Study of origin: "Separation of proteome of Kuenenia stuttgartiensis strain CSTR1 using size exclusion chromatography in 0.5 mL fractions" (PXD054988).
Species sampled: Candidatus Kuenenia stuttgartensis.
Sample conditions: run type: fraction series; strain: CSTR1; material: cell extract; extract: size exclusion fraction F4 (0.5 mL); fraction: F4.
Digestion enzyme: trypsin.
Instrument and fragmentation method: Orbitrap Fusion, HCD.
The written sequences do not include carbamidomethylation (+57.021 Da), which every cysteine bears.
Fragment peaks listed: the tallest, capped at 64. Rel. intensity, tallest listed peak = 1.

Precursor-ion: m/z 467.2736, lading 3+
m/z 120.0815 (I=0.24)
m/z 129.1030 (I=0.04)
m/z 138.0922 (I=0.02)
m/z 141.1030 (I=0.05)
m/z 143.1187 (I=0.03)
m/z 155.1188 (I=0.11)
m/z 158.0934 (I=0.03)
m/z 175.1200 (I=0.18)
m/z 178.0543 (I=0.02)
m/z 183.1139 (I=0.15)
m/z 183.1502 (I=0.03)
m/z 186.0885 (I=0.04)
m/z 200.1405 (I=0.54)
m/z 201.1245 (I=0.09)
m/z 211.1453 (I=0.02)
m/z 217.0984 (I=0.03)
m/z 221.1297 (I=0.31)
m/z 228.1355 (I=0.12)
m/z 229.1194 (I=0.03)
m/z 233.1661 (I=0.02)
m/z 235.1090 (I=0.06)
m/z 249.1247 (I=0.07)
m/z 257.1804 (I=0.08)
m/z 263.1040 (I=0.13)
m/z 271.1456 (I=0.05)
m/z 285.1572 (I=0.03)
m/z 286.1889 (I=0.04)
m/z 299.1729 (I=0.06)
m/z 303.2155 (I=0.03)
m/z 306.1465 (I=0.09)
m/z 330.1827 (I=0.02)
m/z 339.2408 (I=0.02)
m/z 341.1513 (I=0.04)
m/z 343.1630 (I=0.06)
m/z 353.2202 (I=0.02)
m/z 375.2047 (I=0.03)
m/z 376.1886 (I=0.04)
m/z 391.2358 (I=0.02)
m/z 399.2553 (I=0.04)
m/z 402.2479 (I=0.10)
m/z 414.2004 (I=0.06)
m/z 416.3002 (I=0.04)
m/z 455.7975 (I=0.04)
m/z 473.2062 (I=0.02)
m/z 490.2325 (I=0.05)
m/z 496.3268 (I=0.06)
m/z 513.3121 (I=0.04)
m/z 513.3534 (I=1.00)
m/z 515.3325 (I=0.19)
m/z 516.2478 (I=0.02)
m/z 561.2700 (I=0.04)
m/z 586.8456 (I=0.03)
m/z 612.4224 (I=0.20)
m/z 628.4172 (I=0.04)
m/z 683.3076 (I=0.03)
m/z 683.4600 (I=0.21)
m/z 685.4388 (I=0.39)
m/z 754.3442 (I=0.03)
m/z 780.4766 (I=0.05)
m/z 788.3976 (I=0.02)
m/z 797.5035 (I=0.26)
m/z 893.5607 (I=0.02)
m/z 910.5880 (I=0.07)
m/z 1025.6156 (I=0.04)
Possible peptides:
#1 NLFDLNAVPIKR	0.99
Modified residues: none
Formula: C64H106N18O17
Calculated mass: 1398.7983 Da
Precursor error: +0.5 ppm
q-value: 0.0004
Order not fixed by the main ion series: N1-L2
Ions assigned: 513.3534 = y4 | 200.1405 = a2 | 797.5035 = y7 | 120.0815 = imm. F | 683.4600 = y6 | 612.4224 = y5 | 175.1200 = y1 | 263.1040 = internal FD | 228.1355 = b2 | 201.1245 = internal DL-CO | 257.1804 = y4++ | 910.5880 = y8 | 496.3268 = y4-NH3 | 343.1630 = internal DLN | 414.2004 = internal DLNA | 235.1090 = internal FD-CO | 299.1729 = internal LNA | 780.4766 = y7-NH3 | 490.2325 = b4 | 416.3002 = y3 | 1025.6156 = y9 | 186.0885 = internal NA | 513.3121 = y9++ | 286.1889 = y2-NH3 | 455.7975 = y8++ | 376.1886 = internal LFD | 399.2553 = y7++ | 303.2155 = y2 | 285.1572 = internal NAV | 158.0934 = y1-NH3 | 183.1502 = internal PI-CO | 229.1194 = internal DL | 375.2047 = b3 | 586.8456 = y10++ | 788.3976 = b7 | 893.5607 = y8-NH3 | 211.1453 = internal PI | 339.2408 = internal PIK | 473.2062 = b4-NH3